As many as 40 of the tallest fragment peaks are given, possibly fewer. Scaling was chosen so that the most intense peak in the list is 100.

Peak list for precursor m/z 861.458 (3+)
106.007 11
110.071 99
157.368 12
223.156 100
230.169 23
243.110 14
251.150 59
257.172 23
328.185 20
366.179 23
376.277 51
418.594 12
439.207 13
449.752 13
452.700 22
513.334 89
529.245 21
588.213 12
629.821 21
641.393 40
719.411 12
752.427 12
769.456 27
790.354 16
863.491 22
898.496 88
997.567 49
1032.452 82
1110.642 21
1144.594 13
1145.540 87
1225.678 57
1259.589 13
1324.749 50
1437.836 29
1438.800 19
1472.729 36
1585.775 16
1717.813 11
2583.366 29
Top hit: HIDYFNNQIIVDLVEQQHK[+229.1629]
Reliability: high, 99%
Competing matches: none
PTMs: a TMT 6/10/11-plex tag on K19
Molecular formula: C114[13C]4H181N30[15N]O34
Theoretical neutral mass: 2581.3492 Da
Share of listed intensity explained: 88%
Cleavages seen: 16 of 18
From protein: Unconventional myosin-Id (Myo1d, Q5SYD0)
Observed mass: 2581.352 Da
Order not shown by the fragments: H1-I2, F5-N6
Fragment ions:
106.007 11 unassigned
110.071 99 imm(H)
157.368 12 unassigned
223.156 100 a2
230.169 23 tag ion
243.110 14 NQ internal
251.150 59 b2
257.172 23 y2^2
328.185 20 IVD internal
366.179 23 b3
376.277 51 y1
418.594 12 unassigned
439.207 13 unassigned
449.752 13 y5^2
452.700 22 b7^2
513.334 89 y2
529.245 21 b4
588.213 12 unassigned
629.821 21 b10^2
641.393 40 y3
719.411 12 y10^2
752.427 12 y4-NH3
769.456 27 y4
790.354 16 b6
863.491 22 unassigned
898.496 88 y5
997.567 49 y6
1032.452 82 b8
1110.642 21 y7
1144.594 13 unassigned
1145.540 87 b9
1225.678 57 y8
1259.589 13 unassigned
1324.749 50 y9
1437.836 29 y10
1438.800 19 unassigned
1472.729 36 b12
1585.775 16 b13
1717.813 11 unassigned
2583.366 29 unassigned

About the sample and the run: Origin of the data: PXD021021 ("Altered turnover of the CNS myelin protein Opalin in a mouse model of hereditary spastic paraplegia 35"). This one is from Mus musculus. Enzymatic digestion was performed using trypsin. Run on LTQ Orbitrap Velos. Multiply charged fragments may be listed at their singly charged m/z, since the data were charge-deconvoluted.